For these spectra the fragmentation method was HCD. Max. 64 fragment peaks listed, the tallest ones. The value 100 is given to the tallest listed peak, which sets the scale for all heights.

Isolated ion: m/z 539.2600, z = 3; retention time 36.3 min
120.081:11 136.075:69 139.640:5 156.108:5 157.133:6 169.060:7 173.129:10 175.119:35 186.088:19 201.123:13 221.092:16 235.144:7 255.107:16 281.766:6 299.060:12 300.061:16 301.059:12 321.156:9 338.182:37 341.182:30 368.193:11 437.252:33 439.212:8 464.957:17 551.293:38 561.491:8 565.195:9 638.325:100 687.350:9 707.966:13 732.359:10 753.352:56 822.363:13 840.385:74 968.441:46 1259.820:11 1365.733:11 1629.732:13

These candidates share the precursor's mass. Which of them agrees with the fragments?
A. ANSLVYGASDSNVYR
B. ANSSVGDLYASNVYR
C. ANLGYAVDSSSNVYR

The answer is A.

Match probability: 99%
Fragment annotation:
638.325 y5
840.385 y7
136.075 imm(Y)
753.352 y6
968.441 y9
551.293 y4
338.182 y2
175.119 y1
437.252 y3
186.088 b2
255.107 b3-H2O
221.092 int(YG)
201.123 int(SL)
368.193 b4-H2O
173.129 int(SL-CO)
687.350 b7-H2O
321.156 y2-NH3
169.060 b2-NH3